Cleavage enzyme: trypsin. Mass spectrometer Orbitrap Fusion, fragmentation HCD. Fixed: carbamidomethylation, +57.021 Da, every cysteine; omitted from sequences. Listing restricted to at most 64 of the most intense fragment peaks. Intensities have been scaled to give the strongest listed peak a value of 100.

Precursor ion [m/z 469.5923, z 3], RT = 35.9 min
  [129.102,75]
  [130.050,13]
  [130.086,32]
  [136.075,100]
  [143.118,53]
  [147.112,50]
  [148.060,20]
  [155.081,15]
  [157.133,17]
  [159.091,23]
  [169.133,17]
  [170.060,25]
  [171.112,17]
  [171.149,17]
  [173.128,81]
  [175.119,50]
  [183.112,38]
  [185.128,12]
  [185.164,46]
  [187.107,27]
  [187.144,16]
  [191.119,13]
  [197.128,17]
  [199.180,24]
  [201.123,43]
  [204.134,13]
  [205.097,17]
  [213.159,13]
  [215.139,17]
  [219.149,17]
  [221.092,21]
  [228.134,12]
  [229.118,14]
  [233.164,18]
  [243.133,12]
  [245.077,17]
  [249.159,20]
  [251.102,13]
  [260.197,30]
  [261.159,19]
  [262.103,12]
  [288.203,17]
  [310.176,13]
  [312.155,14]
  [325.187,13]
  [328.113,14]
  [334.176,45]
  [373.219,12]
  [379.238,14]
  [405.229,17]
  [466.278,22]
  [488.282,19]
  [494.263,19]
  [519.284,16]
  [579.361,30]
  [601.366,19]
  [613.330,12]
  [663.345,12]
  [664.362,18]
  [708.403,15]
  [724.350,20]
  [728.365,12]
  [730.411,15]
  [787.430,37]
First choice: QAGLLDTELYKR (high, 99%)
Modifications: none | Chemical formula: C62H103N17O20 | Calculated monoisotopic mass: 1405.7565 Da | Bond coverage: 6 of 11 | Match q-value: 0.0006
Marked peaks: 136.075 is Imm-Y | 175.119 is y1 | 405.229 is y6^2+ | 466.278 is y3 | 519.284 is y8^2+ | 579.361 is y4 | 708.403 is y5